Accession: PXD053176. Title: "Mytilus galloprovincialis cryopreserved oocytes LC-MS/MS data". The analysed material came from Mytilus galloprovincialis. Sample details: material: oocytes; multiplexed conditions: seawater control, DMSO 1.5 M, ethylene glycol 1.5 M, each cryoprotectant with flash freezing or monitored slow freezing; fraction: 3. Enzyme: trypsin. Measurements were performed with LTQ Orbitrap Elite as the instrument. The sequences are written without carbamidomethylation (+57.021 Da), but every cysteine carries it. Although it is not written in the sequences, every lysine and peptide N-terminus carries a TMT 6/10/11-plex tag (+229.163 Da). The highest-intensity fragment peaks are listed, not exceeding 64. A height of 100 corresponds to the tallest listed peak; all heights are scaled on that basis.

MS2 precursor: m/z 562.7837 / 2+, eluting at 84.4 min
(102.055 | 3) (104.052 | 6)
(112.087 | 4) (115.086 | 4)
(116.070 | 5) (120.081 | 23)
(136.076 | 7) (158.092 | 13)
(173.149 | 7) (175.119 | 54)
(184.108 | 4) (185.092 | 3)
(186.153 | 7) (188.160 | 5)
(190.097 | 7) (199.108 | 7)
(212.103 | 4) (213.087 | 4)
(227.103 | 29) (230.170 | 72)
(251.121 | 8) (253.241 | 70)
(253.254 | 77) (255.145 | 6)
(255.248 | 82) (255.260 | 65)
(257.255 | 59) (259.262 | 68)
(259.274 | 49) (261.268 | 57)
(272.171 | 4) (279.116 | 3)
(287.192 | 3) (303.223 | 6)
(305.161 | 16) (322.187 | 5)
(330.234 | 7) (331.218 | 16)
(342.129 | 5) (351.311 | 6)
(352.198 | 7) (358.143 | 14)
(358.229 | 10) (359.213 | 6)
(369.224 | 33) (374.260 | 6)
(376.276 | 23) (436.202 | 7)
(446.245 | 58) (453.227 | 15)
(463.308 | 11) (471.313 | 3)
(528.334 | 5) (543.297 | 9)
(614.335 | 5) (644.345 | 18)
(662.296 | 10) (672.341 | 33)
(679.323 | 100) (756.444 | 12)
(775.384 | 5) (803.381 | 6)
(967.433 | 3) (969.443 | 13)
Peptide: TDPEMFR
Posterior probability: 99%
Modifications: only the fixed ones; Molecular formula: C46[13C]4H78N11[15N]O15S; Calculated mass: 1123.5535 Da; Precursor error: -0.6 ppm; Share of listed intensity explained: 38%; Protein's organism: Mytilus galloprovincialis; Neutral mass: 1123.553 Da; Order not fixed by the main ion series: none
Marked peaks:
| m/z | ion |
|---|---|
| 102.055 | imm E |
| 104.052 | imm M |
| 112.087 | imm R-NH3 |
| 120.081 | imm F |
| 158.092 | y1-NH3 |
| 175.119 | y1 |
| 230.170 | cleaved tag |
| 303.223 | a1 |
| 305.161 | y2-NH3 |
| 322.187 | y2 |
| 331.218 | b1 |
| 342.129 | internal DPE |
| 358.143 | internal PEM |
| 436.202 | y3-NH3 |
| 446.245 | b2 |
| 453.227 | y3 |
| 543.297 | b3 |
| 644.345 | a4 |
| 662.296 | y5-NH3 |
| 672.341 | b4 |
| 679.323 | y5 |
| 775.384 | a5 |
| 803.381 | b5 |